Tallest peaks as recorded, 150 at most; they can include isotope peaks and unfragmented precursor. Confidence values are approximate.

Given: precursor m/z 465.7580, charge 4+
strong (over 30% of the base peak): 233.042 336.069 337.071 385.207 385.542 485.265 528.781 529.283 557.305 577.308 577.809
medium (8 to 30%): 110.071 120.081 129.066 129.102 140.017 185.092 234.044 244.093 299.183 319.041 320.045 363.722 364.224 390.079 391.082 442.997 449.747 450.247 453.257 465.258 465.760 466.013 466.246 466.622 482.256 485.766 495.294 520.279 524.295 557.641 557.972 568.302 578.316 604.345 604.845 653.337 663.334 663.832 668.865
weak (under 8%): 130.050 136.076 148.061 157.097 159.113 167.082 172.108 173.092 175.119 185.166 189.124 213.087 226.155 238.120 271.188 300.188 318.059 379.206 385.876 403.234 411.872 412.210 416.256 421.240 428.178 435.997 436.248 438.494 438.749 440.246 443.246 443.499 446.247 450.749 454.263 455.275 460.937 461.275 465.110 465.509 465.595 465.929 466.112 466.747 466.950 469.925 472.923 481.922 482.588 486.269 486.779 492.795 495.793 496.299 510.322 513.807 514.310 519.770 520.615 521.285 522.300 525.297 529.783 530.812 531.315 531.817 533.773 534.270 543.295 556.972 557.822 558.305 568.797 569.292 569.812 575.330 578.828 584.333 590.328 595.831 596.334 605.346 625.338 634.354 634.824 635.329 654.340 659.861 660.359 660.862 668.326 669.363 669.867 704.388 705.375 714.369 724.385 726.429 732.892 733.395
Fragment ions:
120.081	F immonium
136.076	Y immonium
271.188	a3
299.183	b3
300.188	b3 13C
379.206	b4-NH3
403.234	y9+++
446.247	y10+++
453.257	b5
454.263	b5 13C
465.760	prec++++
466.013	prec++++ 13C
469.925	y11+++
486.779	y7-NH3++
495.294	y7++
495.793	y7++ 13C
496.299	a6
522.300	y8-NH3++
524.295	b6
525.297	b6 13C
530.812	y8++
531.315	y8++ 13C
531.817	y8++ 13C2
595.831	y9-NH3++
604.345	y9++
604.845	y9++ 13C
605.346	y9++ 13C2
653.337	b7
654.340	b7 13C
659.861	y10-H2O++
660.359	y10-NH3++
660.862	y10-NH3++ 13C
668.865	y10++
669.363	y10++ 13C
669.867	y10++ 13C2
704.388	y11++
724.385	y12-NH3++
732.892	y12++
733.395	y12++ 13C
Matches:
  RAAPGAEFAPNKRRRY: fairly confident
Modifications: none
Formula: C81H130N30O21
Explained intensity: 16%
Bond coverage: 7 of 15
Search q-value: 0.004
Source protein: Non-POU domain-containing octamer-binding protein (NONO, Q15233)
Position in protein: 456-471
Taxon: Homo sapiens
Residues the ladder does not order: R1-A3, P10-Y16

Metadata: The study covers Escherichia coli and Homo sapiens. Conditions of this sample: strain: A549; material: cells. There was no protease digestion in this experiment. How were the spectra acquired? On Orbitrap Exploris 480, using HCD.